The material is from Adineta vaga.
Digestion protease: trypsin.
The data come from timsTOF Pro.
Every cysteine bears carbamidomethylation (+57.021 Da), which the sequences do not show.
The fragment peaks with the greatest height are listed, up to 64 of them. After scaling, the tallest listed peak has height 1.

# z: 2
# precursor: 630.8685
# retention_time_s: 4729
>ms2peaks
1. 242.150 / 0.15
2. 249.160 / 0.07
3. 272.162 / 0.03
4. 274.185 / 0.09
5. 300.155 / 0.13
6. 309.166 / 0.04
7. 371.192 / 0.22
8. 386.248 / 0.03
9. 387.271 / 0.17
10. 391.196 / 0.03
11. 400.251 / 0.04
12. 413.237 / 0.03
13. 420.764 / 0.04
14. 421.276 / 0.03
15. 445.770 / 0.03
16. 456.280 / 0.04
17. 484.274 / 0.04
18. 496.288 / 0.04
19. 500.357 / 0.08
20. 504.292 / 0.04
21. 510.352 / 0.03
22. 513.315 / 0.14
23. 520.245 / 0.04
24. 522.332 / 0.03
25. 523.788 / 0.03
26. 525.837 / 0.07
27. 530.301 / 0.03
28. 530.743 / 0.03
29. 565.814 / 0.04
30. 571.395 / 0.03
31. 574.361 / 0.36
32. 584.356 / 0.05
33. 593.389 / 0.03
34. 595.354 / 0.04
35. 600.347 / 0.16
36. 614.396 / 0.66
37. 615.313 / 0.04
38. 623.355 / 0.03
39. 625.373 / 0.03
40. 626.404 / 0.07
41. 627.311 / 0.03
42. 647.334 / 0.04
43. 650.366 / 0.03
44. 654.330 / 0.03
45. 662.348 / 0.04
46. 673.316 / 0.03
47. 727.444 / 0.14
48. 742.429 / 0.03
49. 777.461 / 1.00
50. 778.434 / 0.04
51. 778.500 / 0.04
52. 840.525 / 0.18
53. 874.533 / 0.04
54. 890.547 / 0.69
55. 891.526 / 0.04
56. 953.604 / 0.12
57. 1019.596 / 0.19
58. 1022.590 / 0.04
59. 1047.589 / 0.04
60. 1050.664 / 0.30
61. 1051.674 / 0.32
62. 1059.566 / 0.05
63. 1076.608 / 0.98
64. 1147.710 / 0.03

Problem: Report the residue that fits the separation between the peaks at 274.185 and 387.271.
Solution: The difference is 113.086, which corresponds to leucine or isoleucine (L/I), residue mass 113.084.

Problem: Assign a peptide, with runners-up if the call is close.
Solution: ALGELYNLLVR
Conf.: secure, 99%
Also possible: nothing close

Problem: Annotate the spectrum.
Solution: 242.150 [b(3)] | 274.185 [y(2)] | 300.155 [int(LGE)] | 371.192 [b(4)] | 387.271 [y(3)] | 391.196 [int(LYN)] | 413.237 [int(LGEL)] | 445.770 [y(7)++] | 456.280 [a(5)] | 484.274 [b(5)] | 500.357 [y(4)] | 530.301 [y(9)-NH3++] | 595.354 [y(10)++] | 614.396 [y(5)] | 647.334 [b(6)] | 777.461 [y(6)] | 890.547 [y(7)] | 1019.596 [y(8)] | 1059.566 [y(9)-NH3] | 1076.608 [y(9)]

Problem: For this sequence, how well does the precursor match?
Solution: The computed m/z is 630.8692; the error is therefore -1.1 ppm.

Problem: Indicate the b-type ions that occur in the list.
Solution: b3, b4, b5 and b6.

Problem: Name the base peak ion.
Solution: m/z 777.461 is assigned as y(6), that is, the last 6 residues (YNLLVR), charge 1+.

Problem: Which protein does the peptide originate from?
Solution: HECT-type E3 ubiquitin transferase (XAT740_LOCUS30380, A0A815FSA6, Adineta ricciae), residues 1053 to 1063 (not unique: other genes encoding it, 10).